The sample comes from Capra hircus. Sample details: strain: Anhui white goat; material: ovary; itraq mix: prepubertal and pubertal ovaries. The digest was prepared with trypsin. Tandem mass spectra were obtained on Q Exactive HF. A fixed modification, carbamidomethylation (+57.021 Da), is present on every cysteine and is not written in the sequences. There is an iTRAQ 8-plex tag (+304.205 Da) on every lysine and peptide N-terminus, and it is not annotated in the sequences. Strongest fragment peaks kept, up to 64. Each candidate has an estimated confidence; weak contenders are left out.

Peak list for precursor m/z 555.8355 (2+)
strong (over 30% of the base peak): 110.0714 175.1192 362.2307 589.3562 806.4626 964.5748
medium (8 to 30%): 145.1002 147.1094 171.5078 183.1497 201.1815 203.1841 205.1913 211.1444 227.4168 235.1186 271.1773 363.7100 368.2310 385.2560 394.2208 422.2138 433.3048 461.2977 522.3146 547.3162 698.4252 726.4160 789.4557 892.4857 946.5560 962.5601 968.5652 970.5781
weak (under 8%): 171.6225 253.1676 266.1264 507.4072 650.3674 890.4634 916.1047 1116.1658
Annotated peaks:
175.1192  y1
385.2560  y3
522.3146  y4
650.3674  y5
362.2307  b1
461.2977  b2
589.3562  b3
726.4160  b4
363.7100  b4++
271.1773  y2-NH3
368.2310  y3-NH3
433.3048  a2
547.3162  precursor-NH3++
183.1497  internal PL-CO
211.1444  internal PL
235.1186  internal HP
110.0714  imm(H)
Shortlist:
  GVQHPLR (0.90)
Monoisotopic mass: 1109.6612 Da | Precursor mass error: -4.3 ppm | Intensity explained: 50% | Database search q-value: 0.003 | Measured neutral mass: 1109.656 Da